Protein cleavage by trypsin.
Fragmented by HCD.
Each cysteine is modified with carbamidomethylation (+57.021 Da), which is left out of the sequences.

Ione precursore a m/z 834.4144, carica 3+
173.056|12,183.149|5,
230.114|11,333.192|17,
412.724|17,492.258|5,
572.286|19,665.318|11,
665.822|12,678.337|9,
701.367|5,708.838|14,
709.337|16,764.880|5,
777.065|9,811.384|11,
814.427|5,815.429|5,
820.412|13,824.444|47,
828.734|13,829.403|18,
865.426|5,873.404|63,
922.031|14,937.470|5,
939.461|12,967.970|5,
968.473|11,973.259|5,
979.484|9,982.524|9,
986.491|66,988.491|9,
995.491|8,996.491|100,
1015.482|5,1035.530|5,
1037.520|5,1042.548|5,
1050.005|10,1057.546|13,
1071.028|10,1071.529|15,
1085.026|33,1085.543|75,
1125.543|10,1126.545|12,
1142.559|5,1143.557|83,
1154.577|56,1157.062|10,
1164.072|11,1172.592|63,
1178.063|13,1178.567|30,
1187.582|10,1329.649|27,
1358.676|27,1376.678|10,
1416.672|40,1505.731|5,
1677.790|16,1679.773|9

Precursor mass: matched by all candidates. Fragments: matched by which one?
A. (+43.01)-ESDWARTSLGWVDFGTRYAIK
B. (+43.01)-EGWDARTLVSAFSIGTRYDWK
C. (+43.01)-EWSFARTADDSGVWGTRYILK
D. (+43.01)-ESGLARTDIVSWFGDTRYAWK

Option D: (+43.01)-ESGLARTDIVSWFGDTRYAWK.

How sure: very high, 98%
Peak assignments: 333.19 -> y(2); 824.44 -> y(6); 412.72 -> y(6)^2; 939.46 -> y(7); 996.49 -> y(8); 1143.56 -> y(9); 572.29 -> y(9)^2; 1329.65 -> y(10); 665.32 -> y(10)^2; 1416.67 -> y(11); 708.84 -> y(11)^2; 777.07 -> y(20)^3; 173.06 -> b(1); 873.40 -> b(8); 986.49 -> b(9); 1085.54 -> b(10); 1172.59 -> b(11); 1358.68 -> b(12); 1505.73 -> b(13); 1677.79 -> b(15); 967.97 -> b(17)^2; 1085.03 -> b(19)^2; 1178.06 -> b(20)^2; 1125.54 -> y(9)-18; 1126.55 -> y(9)-17; 968.47 -> b(9)-18; 1154.58 -> b(11)-18; 828.73 -> prec-17^3; 492.26 -> int TRYA; 665.82 -> y(10)^2+i; 709.34 -> y(11)^2+i; 1178.57 -> b(20)^2+i